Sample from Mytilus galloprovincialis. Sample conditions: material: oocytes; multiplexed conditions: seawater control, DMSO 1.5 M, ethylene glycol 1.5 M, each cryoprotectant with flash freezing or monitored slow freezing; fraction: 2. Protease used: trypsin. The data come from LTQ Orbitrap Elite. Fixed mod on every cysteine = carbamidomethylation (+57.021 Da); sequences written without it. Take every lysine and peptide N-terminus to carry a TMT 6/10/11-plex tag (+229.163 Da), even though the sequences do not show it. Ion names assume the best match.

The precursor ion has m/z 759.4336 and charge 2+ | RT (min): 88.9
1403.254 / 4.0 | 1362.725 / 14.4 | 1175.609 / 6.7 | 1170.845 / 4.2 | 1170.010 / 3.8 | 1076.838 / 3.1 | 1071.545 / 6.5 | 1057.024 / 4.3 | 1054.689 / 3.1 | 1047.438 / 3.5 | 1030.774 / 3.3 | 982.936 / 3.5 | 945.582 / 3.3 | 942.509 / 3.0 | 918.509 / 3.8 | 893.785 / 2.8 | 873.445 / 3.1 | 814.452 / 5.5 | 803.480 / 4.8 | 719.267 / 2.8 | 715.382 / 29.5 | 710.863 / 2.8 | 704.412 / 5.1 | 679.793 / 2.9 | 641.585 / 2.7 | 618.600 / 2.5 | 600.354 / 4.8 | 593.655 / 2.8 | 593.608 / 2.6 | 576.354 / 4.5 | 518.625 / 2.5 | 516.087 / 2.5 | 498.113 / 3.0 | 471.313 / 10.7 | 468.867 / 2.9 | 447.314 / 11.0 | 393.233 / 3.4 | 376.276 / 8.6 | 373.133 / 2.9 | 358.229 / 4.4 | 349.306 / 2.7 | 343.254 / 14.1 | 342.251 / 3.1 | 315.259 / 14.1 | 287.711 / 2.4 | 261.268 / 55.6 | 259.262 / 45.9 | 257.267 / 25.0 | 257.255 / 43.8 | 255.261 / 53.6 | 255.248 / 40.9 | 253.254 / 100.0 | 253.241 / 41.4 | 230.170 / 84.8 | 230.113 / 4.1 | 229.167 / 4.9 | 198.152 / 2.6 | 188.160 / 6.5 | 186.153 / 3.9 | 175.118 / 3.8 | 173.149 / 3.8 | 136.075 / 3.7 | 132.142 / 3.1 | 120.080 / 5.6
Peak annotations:
376.28  y1 +K
447.31  y2 +A
576.35  y3 +E
704.41  y4 +Q
803.48  y5 +V
918.51  y6 +D
1175.61  y8 +QE
343.25  b1 +I
471.31  b2 +Q
600.35  b3 +E
715.38  b4 +D
814.45  b5 +V
942.51  b6 +Q
1071.55  b7 +E
315.26  a1
230.17  intact tag
Hits: {"IQEDVQEAK": "99%"}
Formula: C60[13C]8H114N14[15N]2O22 | Calculated mass: 1516.8503 Da | Precursor error: +1.6 ppm | Cleavages seen: 8 of 8 | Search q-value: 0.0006 | From protein: Nuclear pore complex protein Nup98-Nup96 (MGAL_10B024820, A0A8B6DUI3) | Organism: Mytilus galloprovincialis